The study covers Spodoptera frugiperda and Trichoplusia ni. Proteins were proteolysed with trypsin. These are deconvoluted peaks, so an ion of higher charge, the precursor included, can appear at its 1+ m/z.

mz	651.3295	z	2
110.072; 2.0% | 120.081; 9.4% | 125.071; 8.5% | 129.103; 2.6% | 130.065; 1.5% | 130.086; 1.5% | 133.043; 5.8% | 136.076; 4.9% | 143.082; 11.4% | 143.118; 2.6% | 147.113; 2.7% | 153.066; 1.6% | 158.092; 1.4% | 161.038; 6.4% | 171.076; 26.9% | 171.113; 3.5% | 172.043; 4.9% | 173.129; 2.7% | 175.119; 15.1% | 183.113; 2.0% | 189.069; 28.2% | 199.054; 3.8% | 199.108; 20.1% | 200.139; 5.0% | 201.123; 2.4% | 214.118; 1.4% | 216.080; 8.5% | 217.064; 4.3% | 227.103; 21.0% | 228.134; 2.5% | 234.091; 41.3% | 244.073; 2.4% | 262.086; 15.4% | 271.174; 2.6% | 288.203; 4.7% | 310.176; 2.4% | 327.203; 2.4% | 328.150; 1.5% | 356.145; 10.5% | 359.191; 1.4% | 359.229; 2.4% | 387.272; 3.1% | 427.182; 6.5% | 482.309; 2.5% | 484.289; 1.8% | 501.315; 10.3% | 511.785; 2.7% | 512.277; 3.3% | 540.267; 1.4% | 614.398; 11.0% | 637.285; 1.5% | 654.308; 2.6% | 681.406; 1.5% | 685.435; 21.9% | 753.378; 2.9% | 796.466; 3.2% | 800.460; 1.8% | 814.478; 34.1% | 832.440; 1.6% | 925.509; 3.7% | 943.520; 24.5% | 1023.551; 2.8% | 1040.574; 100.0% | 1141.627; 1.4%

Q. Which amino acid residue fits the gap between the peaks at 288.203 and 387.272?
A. It works out to 99.069, which fits valine (V) (residue mass 99.068).

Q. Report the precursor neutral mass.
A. Result 1300.644 Da; calc: (m/z − 1.00728) × 2.

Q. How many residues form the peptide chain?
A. Peptide length = 11 residues.

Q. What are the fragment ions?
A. a(1) (133.043), y(1)-NH3 (158.092), int. TP-CO (171.113), y(1) (175.119), int. TP (199.108), int. LN-CO (200.139), int. NV (214.118), int. PE (227.103), int. LN (228.134), a(2) (234.091), b(2)-H2O (244.073), b(2) (262.086), y(2)-NH3 (271.174), y(2) (288.203), int. LNV (327.203), int. TPE (328.150), int. PEE (356.145), y(3) (387.272), int. PEEA (427.182), y(4)-NH3 (484.289), y(4) (501.315), y(9)-H2O²⁺ (511.785), y(9)-NH3²⁺ (512.277), int. PEEAL (540.267), y(5) (614.398), int. PEEALN (654.308), y(6) (685.435), y(7)-H2O (796.466), y(7) (814.478), y(8)-H2O (925.509), y(8) (943.520), y(9)-NH3 (1023.551), y(9) (1040.574), y(10) (1141.627)

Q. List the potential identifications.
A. C[Carbamidomethyl]TPEEALNVLR (confidence 0.99)